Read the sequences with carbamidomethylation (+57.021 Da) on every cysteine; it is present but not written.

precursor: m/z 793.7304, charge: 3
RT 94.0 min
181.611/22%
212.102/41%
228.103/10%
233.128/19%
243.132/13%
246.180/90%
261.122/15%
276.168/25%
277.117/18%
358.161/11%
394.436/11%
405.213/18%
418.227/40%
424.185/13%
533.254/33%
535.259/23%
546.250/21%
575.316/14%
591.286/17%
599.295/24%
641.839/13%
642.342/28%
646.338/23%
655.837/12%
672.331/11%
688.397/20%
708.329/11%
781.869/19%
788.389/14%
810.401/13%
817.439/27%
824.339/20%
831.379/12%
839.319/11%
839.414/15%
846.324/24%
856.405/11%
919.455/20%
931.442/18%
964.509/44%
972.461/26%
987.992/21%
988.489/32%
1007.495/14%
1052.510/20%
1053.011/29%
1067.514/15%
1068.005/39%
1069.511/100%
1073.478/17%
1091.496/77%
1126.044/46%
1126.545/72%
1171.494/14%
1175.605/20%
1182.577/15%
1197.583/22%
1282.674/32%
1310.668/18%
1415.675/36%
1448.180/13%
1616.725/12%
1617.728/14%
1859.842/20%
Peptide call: no reliable match
Observed mass: 2378.169 Da

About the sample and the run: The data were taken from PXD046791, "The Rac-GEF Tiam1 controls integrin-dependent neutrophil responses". organism=Mus musculus. Recorded for this sample: material: neutrophils; treatment: fMLP; bait GST-Rac1-G15A; extract: GST-Rac1-G15A pull-down, high-pH reversed-phase fractions. Protein digestion was performed with trypsin. The instrument was Orbitrap Fusion Lumos, and the fragmentation method was HCD.